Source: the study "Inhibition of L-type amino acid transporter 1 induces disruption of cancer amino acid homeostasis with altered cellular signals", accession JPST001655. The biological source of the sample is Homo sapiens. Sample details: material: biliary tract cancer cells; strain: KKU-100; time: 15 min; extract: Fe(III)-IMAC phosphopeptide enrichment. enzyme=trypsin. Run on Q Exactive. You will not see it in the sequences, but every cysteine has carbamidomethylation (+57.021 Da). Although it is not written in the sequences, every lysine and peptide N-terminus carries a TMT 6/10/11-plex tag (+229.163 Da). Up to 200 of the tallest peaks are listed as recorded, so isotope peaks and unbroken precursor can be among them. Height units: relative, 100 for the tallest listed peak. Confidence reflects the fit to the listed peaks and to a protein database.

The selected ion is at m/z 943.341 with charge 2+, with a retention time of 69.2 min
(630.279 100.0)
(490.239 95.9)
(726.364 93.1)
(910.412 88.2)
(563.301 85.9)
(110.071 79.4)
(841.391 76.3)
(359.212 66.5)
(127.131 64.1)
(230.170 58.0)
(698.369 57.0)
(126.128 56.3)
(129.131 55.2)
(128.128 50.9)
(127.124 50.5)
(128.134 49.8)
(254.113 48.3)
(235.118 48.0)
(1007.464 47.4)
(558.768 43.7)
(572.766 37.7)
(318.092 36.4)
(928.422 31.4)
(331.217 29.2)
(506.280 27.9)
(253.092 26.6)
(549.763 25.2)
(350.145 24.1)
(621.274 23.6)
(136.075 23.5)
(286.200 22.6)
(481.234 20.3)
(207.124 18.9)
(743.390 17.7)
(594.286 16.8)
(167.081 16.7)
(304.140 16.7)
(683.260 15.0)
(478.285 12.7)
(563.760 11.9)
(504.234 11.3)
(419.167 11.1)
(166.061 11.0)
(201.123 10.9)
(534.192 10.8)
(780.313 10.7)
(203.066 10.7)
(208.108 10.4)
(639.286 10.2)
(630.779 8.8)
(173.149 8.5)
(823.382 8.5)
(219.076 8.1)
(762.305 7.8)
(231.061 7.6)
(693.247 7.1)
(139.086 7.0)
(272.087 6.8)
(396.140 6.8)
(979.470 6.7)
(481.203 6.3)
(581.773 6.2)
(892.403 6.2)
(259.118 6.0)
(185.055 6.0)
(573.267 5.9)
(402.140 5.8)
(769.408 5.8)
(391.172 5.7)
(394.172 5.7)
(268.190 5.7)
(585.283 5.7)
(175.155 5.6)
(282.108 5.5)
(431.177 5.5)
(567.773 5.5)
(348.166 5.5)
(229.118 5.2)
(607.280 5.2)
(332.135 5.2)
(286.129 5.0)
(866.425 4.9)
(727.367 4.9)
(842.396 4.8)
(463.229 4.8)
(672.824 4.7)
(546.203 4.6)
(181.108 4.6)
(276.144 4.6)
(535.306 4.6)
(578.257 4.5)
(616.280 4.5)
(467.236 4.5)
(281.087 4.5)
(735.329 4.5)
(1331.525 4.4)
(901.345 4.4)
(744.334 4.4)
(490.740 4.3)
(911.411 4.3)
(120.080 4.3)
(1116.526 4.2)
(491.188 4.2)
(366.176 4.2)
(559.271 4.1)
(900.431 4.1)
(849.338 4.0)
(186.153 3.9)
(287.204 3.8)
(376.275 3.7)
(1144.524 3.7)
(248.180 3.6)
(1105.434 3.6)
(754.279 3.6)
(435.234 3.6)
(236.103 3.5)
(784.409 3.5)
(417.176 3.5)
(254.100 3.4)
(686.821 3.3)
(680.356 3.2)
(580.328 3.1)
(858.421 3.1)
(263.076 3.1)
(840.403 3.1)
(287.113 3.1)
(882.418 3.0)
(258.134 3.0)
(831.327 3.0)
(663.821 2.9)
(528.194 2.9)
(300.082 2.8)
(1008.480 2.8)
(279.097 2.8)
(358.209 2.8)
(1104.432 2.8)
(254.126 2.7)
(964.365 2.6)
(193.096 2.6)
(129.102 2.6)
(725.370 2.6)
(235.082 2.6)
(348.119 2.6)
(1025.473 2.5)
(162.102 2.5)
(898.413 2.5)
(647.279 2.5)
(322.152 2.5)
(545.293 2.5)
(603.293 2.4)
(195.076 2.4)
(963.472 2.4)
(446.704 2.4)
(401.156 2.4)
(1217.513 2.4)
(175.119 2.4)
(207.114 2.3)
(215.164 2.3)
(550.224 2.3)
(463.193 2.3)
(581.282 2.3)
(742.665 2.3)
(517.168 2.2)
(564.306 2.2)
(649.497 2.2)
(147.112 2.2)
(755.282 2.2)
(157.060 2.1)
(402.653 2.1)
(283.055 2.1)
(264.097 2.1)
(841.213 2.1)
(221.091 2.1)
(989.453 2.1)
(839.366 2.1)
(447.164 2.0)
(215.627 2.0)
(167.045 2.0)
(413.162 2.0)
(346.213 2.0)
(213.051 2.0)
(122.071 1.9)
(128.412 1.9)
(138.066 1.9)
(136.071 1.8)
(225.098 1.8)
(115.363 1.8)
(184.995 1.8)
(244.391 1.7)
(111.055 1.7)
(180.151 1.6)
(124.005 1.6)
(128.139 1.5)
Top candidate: EFGYDS(ph)PHDLDS(ph)D [99%]
PTMs: phosphorylation on S6 and phosphorylation on S12
Elemental formula: C72[13C]4H107N16[15N]O35P2
Calculated monoisotopic mass: 1884.6695 Da
Bond coverage: 6 of 12
Observed mass: 1884.667 Da
Peak annotations:
110.071	imm(H)
120.080	imm(F)
126.128	tag reporter
127.124	tag reporter
127.131	tag reporter
128.128	tag reporter
128.134	tag reporter
128.139	tag reporter
129.131	tag reporter
136.075	imm(Y)
193.096	internal GY-CO
201.123	internal DL-CO
203.066	y2-H3PO4
207.124	internal PH-CO
221.091	internal GY
225.098	internal HD-CO
229.118	internal DL
230.170	tag ion
235.118	internal PH
253.092	internal HD
279.097	internal YD
318.092	y3-H3PO4
331.217	a1
350.145	internal PHD
359.212	b1
366.176	internal HDL
431.177	y4-H3PO4
463.229	internal PHDL
478.285	a2
481.203	internal HDLD
506.280	b2
535.306	a3
545.293	b3-H2O
546.203	y5-H3PO4
563.301	b3
564.306	b3 M+1
572.766	b8-H3PO4++
573.267	b8-H3PO4++ M+1
578.257	internal PHDLD
630.279	b9-H3PO4++
630.779	b9-H3PO4++ M+1
683.260	y6-H3PO4
686.821	b10-H3PO4++
698.369	a4
726.364	b4
727.367	b4 M+1
744.334	b11-H3PO4++
780.313	y7-H3PO4
823.382	b5-H2O
841.391	b5
842.396	b5 M+1
910.412	b6-H3PO4
911.411	b6-H3PO4 M+1
1007.464	b7-H3PO4
1105.434	b7
1144.524	b8-H3PO4